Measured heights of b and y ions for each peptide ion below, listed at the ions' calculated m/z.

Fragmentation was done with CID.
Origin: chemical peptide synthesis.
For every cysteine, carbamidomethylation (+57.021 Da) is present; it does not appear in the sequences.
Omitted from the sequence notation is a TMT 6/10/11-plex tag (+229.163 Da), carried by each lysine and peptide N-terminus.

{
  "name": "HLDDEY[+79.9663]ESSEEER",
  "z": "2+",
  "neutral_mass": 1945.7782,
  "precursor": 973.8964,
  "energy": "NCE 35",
  "mz": [304.162, 367.229, 368.659, 433.204, 480.313, 562.247, 595.340, 606.245, 649.279, 649.761, 693.277, 710.367, 734.243, 736.311, 757.798, 822.319, 839.410, 865.353, 886.841, 1082.439, 1108.383, 1211.482, 1237.426, 1298.514, 1352.453, 1385.546, 1467.479, 1514.589, 1580.564, 1643.631, 1772.674],
  "intensity": [16, 23, 2, 12, 20, 7, 85, 3, 9, 1, 1, 100, 5, 31, 1, 3, 30, 12, 15, 5, 16, 28, 34, 4, 89, 2, 32, 9, 20, 16, 12],
  "ann": ["y2", "b1", "y6++", "y3", "b2", "y4", "b3", "b7++", "y5", "b8++", "b9++", "b4", "y11++", "y6", "b10++", "b11++", "b5", "y7", "b12++", "b6", "y8", "b7", "y9", "b8", "y10", "b9", "y11", "b10", "y12", "b11", "b12"]
}

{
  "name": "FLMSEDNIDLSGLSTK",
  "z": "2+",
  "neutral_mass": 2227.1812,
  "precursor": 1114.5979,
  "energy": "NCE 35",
  "mz": [376.276, 377.239, 477.323, 490.323, 564.355, 621.363, 677.440, 708.395, 734.461, 821.493, 837.438, 926.482, 934.577, 952.465, 1049.604, 1066.508, 1162.688, 1179.592, 1276.731, 1294.619, 1391.758, 1407.703, 1494.735, 1520.801, 1551.756, 1607.833, 1664.840, 1738.873, 1751.872, 1851.957, 1852.920],
  "intensity": [11, 17, 11, 27, 25, 27, 6, 13, 26, 38, 20, 1, 100, 92, 45, 28, 15, 31, 75, 94, 24, 21, 12, 10, 7, 25, 13, 15, 4, 11, 11],
  "ann": ["y1", "b1", "y2", "b2", "y3", "b3", "y4", "b4", "y5", "y6", "b5", "y15++", "y7", "b6", "y8", "b7", "y9", "b8", "y10", "b9", "y11", "b10", "b11", "y12", "b12", "y13", "b13", "y14", "b14", "y15", "b15"]
}

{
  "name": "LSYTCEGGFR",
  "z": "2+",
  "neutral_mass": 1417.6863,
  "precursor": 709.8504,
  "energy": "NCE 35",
  "mz": [322.187, 343.254, 363.155, 379.209, 430.286, 436.230, 565.273, 593.350, 694.397, 725.304, 826.351, 854.428, 983.471, 989.415, 1040.492, 1076.447, 1097.513, 1244.582],
  "intensity": [2, 31, 1, 2, 24, 84, 15, 21, 31, 10, 30, 19, 81, 30, 16, 100, 37, 21],
  "ann": ["y2", "b1", "y6++", "y3", "b2", "y4", "y5", "b3", "b4", "y6", "y7", "b5", "b6", "y8", "b7", "y9", "b8", "b9"]
}

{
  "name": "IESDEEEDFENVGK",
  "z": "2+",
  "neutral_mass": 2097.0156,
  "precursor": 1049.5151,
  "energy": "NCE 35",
  "mz": [343.254, 376.276, 433.297, 472.297, 519.277, 532.366, 559.329, 646.409, 648.319, 674.356, 712.841, 770.354, 775.451, 803.398, 813.870, 878.392, 922.520, 932.441, 1037.547, 1061.484, 1166.589, 1176.511, 1295.632, 1323.579, 1424.674, 1452.622, 1539.701, 1566.665, 1626.733, 1665.733, 1722.754, 1755.776],
  "intensity": [16, 38, 44, 35, 2, 15, 13, 49, 11, 95, 3, 5, 24, 26, 8, 15, 100, 34, 17, 15, 22, 91, 14, 16, 32, 17, 7, 8, 7, 9, 6, 7],
  "ann": ["b1", "y1", "y2", "b2", "y7++", "y3", "b3", "y4", "y9++", "b4", "y10++", "y11++", "y5", "b5", "y12++", "y13++", "y6", "b6", "y7", "b7", "y8", "b8", "y9", "b9", "y10", "b10", "y11", "b11", "y12", "b12", "b13", "y13"]
}

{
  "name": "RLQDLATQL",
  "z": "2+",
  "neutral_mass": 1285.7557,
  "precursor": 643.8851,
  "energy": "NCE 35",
  "mz": [260.160, 361.208, 371.724, 386.271, 428.266, 463.785, 499.355, 514.309, 545.329, 578.338, 627.414, 742.441, 855.525, 926.562, 1027.610, 1155.668],
  "intensity": [3, 4, 38, 4, 9, 14, 3, 18, 5, 100, 6, 35, 9, 22, 16, 2],
  "ann": ["y2", "y3", "b4++", "b1", "b5++", "b6++", "b2", "b7++", "y5", "b8++", "b3", "b4", "b5", "b6", "b7", "b8"]
}

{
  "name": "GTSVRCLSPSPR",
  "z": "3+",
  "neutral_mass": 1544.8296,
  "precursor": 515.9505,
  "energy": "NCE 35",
  "mz": [175.119, 228.632, 272.172, 287.192, 359.204, 365.724, 388.239, 408.705, 445.739, 456.257, 475.271, 486.756, 502.281, 536.290, 543.289, 545.797, 574.340, 579.806, 594.324, 630.330, 637.840, 656.373, 686.366, 730.441, 816.403, 1090.588],
  "intensity": [16, 7, 15, 15, 11, 48, 3, 5, 18, 57, 23, 18, 61, 13, 43, 54, 21, 7, 11, 21, 100, 31, 54, 2, 28, 3],
  "ann": ["y1", "y4++", "y2", "b1", "y3", "b5++", "b2", "y7++", "b6++", "y4", "b3", "y8++", "b7++", "y9++", "y5", "b8++", "b4", "y10++", "b9++", "y11++", "b10++", "y6", "b11++", "b5", "y7", "b8"]
}